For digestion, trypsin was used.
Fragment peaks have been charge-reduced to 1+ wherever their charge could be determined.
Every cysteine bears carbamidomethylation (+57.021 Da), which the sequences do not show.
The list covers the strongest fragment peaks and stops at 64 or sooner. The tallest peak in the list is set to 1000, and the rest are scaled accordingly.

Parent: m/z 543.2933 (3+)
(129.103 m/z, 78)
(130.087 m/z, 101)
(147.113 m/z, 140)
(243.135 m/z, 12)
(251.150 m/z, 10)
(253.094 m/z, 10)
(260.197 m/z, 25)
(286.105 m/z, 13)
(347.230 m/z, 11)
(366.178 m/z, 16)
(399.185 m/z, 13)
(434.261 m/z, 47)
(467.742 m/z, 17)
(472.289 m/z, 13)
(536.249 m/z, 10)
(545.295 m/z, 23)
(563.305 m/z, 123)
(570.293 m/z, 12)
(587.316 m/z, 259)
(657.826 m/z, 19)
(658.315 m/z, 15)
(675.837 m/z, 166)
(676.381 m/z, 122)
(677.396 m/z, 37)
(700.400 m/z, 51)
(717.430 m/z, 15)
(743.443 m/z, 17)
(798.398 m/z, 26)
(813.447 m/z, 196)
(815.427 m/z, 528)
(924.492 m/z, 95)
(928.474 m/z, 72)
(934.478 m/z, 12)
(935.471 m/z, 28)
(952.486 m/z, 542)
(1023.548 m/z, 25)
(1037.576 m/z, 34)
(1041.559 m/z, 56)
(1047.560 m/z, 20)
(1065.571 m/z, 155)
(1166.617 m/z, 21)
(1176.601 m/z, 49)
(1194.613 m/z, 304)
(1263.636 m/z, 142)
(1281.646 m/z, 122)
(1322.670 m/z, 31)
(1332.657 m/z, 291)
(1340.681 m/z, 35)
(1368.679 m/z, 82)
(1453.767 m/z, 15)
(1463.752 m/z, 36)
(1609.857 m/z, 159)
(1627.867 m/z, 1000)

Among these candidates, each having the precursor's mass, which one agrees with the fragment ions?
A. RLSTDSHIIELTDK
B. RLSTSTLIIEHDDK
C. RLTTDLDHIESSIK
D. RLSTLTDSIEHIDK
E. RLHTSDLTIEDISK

RLTTDLDHIESSIK, candidate C. Matches (b and y ions) = 2 for A, 2 for B, 17 for C, 1 for D and 6 for E.

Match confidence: 99%
Peak assignments: y1 = 147.113, y2 = 260.197, y3 = 347.230, y4 = 434.261, y5 = 563.305, y7 = 813.447, y8 = 928.474, y9 = 1041.559, b4 = 472.289, b5 = 587.316, b6 = 700.400, b7 = 815.427, b8 = 952.486, b9 = 1065.571, b10 = 1194.613, b11 = 1281.646, b12 = 1368.679, y1-H2O = 129.103, y1-NH3 = 130.087, y5-H2O = 545.295, y9-H2O = 1023.548, y12-H2O = 1340.681, y13-H2O = 1453.767, b5-NH3 = 570.293, b7-NH3 = 798.398, b8-H2O = 934.478, b8-H2O^2+ = 467.742, b9-H2O = 1047.560, b10-H2O = 1176.601, b11-H2O = 1263.636, b12-H2O^2+ = 675.837, b13-H2O = 1463.752, a8 = 924.492, a9 = 1037.576, a10 = 1166.617, precursor = 1627.867, int(IE) = 243.135, int(HI) = 251.150, int(DH) = 253.094, int(LDH) = 366.178